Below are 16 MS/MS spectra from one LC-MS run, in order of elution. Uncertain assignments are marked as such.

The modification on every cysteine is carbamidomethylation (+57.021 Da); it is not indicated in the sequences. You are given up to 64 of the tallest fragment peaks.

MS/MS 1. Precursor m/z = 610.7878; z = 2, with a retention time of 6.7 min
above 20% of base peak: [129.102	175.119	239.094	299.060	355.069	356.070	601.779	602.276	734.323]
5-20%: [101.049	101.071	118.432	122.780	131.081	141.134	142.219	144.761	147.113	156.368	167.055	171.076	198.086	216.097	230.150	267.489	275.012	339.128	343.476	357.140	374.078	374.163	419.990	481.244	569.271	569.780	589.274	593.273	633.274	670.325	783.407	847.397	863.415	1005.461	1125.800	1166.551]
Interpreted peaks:
- a1, 101.071
- y1, 175.119
- b2-H2O, 198.086
- b2, 216.097
- b4-NH3, 357.140
- b4, 374.163
- y5-CH4SO, 569.271
- prec-H2O 2+, 601.779
- prec-NH3 2+, 602.276
- y5, 633.274
- y6-CH4SO, 670.325
- y6, 734.323
- y7-CH4SO, 783.407
- y7, 847.397
- y9, 1005.461
Interpretation: QSGTITSSM(ox)HR (highly likely, 90%)
Precursor error: -0.4 ppm; Cleavages seen: 5 of 10; Protein: Protein transport protein sec16 (AXG93_2490s1400, A0A176W5R0); Residues the ladder does not order: Q1-S2, G3-T4, S7-H10

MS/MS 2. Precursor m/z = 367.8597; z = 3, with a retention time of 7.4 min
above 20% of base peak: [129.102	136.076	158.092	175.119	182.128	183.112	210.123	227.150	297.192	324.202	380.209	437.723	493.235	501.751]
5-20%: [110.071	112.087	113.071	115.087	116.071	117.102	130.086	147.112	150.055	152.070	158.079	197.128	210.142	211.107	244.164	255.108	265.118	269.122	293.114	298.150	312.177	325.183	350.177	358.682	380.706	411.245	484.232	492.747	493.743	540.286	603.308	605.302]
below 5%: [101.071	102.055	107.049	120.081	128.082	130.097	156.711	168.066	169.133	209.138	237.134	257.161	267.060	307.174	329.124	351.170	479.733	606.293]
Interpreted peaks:
- immonium Q, 101.071
- immonium E, 102.055
- immonium R-NH3, 112.087
- y1-NH3, 158.092
- y1, 175.119
- b2-H2O, 210.123
- b2-NH3, 211.107
- y6 2+, 380.209
- y7 2+, 437.723
- y8-H2O 2+, 492.747
- y8-NH3 2+, 493.235
- y8 2+, 501.751
- y5, 603.308
Interpretation: VQDRPTTER (highly likely, 90%)
Precursor error: -0.1 ppm; Cleavages seen: 5 of 8; Protein: Uncharacterized protein (AXG93_903s1110, A0A176VZB9); Residues the ladder does not order: P5-E8

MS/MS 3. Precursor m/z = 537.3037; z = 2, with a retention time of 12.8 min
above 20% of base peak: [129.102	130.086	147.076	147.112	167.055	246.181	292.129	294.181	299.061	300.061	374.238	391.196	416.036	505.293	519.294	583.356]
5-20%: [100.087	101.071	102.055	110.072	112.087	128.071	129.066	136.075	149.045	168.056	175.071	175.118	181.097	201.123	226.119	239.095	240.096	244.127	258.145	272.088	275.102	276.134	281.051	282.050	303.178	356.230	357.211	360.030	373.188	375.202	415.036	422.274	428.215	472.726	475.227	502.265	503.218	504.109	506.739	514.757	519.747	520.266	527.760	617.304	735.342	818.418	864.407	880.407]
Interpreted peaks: none
Interpretation: no reliable match

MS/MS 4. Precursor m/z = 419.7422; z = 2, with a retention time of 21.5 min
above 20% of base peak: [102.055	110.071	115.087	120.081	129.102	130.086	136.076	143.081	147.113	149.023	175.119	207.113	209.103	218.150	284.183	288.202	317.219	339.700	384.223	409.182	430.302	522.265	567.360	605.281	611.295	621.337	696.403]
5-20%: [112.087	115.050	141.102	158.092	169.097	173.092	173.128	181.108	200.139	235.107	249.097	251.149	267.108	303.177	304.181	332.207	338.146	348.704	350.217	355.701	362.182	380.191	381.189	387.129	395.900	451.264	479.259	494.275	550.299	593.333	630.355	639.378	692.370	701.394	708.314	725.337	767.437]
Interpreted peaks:
- immonium E, 102.055
- immonium H, 110.071
- y1-H2O, 129.102
- y1-NH3, 130.086
- y1, 147.113
- y2-H2O, 200.139
- y2, 218.150
- b3-H2O, 362.182
- b3, 380.191
- a4, 451.264
- b4, 479.259
- b5, 550.299
- b6, 621.337
- b7, 692.370
Interpretation: LEHVAAAK (more likely than not, 75%)

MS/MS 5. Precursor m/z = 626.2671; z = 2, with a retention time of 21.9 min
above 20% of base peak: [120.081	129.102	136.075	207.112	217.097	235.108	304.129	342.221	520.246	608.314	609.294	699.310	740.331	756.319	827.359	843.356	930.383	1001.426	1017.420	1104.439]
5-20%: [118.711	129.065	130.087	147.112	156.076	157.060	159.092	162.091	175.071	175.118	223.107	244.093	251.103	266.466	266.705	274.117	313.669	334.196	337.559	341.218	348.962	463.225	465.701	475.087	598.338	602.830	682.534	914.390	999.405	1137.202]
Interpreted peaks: none
Interpretation: no reliable match

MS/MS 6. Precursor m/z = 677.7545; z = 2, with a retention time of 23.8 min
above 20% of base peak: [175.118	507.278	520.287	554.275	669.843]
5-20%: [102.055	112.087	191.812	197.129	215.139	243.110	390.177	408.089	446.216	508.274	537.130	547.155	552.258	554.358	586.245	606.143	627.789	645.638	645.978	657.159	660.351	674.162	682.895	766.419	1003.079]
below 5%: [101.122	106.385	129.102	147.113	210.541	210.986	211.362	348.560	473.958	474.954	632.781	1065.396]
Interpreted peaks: none
Interpretation: unidentified

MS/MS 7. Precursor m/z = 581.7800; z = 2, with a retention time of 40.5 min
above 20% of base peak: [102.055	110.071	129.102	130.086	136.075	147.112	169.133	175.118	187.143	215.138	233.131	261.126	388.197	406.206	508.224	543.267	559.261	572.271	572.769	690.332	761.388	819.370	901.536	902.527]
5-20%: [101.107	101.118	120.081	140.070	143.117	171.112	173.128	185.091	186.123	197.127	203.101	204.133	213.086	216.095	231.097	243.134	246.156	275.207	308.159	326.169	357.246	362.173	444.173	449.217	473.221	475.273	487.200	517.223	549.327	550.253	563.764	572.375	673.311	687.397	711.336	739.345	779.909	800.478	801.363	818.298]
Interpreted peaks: none
Interpretation: no confident match

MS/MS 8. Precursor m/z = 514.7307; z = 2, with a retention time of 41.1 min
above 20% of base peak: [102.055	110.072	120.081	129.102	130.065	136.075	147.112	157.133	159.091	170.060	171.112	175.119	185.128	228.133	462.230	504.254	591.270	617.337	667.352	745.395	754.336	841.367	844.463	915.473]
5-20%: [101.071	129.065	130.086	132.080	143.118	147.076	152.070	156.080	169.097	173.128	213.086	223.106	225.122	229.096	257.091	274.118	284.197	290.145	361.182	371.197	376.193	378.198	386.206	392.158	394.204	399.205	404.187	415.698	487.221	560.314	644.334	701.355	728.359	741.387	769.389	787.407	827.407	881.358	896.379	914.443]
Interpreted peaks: none
Interpretation: no reliable match

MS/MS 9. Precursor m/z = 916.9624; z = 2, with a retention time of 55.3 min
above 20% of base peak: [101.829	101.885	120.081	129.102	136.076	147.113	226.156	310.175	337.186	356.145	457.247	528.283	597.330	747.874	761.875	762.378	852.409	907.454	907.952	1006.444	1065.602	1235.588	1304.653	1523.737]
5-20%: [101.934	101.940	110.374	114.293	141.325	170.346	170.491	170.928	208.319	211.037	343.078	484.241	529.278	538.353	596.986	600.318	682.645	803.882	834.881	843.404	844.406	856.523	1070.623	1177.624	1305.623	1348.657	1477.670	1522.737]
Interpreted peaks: none
Interpretation: not identified
Part of the spectrum fits: KPEEITKDEYAAFYK (2+), giving y1 147.113, b2 226.156, y2 310.175, y3 457.247, b4 484.241, y4 528.283, y6 762.378, y10 1235.588, b13 1522.737

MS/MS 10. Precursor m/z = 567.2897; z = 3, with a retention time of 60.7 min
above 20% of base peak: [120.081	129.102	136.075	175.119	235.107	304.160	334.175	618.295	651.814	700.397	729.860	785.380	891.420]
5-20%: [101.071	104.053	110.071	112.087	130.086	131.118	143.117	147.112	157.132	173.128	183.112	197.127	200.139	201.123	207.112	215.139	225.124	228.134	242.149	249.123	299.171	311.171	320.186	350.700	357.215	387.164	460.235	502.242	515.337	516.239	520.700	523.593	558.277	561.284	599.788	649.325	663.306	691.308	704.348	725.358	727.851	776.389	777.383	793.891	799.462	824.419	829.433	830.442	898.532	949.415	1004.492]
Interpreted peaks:
- immonium Q, 101.071
- immonium R-NH3, 112.087
- y1, 175.119
- b2-NH3, 225.124
- b2, 242.149
- b3, 299.171
- y8 2+, 502.242
- y4, 515.337
- prec-H2O 3+, 561.284
- y11 2+, 651.814
- y13 2+, 729.860
- y14-NH3 2+, 785.380
- y14 2+, 793.891
Interpretation: LQGVGLEEDEDLARR (highly likely, 85%)
Precursor error: -3.8 ppm; Cleavages seen: 7 of 14; Protein: Uncharacterized protein (AXG93_3049s1000, A0A176VI04); Residues the ladder does not order: G5-E7, E8-D11, L12-R14

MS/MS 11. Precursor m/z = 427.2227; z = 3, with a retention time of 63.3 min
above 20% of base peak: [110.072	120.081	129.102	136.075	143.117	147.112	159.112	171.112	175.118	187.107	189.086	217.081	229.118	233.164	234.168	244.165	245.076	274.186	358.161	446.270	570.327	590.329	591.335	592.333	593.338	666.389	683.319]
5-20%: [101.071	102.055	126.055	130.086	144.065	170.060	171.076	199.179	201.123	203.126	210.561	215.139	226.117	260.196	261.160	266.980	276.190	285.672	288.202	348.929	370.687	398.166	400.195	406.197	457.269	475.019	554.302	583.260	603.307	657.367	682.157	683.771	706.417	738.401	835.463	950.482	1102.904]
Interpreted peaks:
- immonium E, 102.055
- immonium F, 120.081
- y1-H2O, 129.102
- y1-NH3, 130.086
- y1, 147.112
- a2, 189.086
- b2, 217.081
- int. EID, 358.161
- y4, 446.270
- y5, 593.338
- y6, 706.417
- y7, 835.463
- y8, 950.482
Interpretation: SEIDEIFGNKK (almost certain, 99%)
Precursor error: +0.5 ppm; Cleavages seen: 7 of 10; Protein: Uncharacterized protein (AXG93_3817s1060, A0A176W0E5); Residues the ladder does not order: S1-E2, G8-K10

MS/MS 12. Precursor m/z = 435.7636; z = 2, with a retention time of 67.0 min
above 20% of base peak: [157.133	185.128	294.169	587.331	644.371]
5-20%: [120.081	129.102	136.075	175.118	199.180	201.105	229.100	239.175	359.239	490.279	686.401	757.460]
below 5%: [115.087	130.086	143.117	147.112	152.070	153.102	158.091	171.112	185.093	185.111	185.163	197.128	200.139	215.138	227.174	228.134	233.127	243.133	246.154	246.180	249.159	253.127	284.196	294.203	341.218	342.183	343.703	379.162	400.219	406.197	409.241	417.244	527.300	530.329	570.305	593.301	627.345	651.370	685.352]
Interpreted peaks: none
Interpretation: no peptide assigned

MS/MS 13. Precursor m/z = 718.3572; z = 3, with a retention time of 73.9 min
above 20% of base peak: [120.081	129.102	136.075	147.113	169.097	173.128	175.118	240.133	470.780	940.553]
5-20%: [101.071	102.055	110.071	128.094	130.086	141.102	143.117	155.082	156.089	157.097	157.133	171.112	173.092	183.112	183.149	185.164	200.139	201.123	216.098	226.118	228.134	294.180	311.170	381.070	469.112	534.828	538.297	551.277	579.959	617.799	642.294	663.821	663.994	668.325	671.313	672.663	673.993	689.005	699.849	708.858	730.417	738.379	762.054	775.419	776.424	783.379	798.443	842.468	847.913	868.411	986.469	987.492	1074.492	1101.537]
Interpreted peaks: none
Interpretation: no peptide assigned

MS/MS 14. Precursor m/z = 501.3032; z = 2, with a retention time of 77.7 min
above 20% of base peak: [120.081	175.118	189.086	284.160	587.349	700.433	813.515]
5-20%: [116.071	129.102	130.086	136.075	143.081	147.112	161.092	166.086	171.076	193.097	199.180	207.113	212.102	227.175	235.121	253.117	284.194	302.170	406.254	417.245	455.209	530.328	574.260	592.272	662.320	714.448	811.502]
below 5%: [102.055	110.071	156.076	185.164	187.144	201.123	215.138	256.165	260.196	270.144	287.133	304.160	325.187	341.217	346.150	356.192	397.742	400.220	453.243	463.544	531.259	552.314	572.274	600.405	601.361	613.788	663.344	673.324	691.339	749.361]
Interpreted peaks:
- immonium E, 102.055
- a2, 161.092
- b2-H2O, 171.076
- y1, 175.118
- int. TI-CO, 187.144
- b2, 189.086
- int. II-CO, 199.180
- int. TI, 215.138
- int. II, 227.175
- b3-H2O, 284.160
- int. IIG, 284.194
- y2-NH3, 287.133
- b3, 302.170
- y2, 304.160
- y3-NH3, 400.220
- y3, 417.245
- y4, 530.328
- y5, 587.349
- y6, 700.433
- y7, 813.515
Interpretation: STIIGLIER (almost certain, 99%)
Precursor error: +0.2 ppm; Cleavages seen: 7 of 8; Residues the ladder does not order: S1-T2
Further peaks fit a co-eluting peptide: HPEIDVPNLQVIK (3+), giving y1 147.112, y2 260.196, b5 592.272, y5 600.405, b6 691.339, y6 714.448, y7 811.502

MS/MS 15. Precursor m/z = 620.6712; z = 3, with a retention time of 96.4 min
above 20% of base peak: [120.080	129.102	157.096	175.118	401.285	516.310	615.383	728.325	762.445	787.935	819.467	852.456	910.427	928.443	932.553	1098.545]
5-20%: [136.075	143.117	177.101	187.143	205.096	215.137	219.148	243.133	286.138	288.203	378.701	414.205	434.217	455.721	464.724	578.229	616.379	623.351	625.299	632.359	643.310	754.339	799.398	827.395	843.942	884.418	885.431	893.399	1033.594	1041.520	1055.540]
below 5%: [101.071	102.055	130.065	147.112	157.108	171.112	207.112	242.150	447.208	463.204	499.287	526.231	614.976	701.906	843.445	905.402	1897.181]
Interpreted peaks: none
Interpretation: not identified

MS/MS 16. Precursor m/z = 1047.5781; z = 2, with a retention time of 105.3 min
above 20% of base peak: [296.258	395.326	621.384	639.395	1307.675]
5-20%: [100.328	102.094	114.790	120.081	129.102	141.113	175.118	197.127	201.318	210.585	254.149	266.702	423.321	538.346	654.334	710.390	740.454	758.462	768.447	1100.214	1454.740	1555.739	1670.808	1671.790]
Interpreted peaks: none
Interpretation: unidentified

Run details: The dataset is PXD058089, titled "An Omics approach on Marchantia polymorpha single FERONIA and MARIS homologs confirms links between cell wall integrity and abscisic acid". Sampled organism(s): Marchantia polymorpha. Digestion enzyme: trypsin. These are HCD spectra acquired on Q Exactive Plus.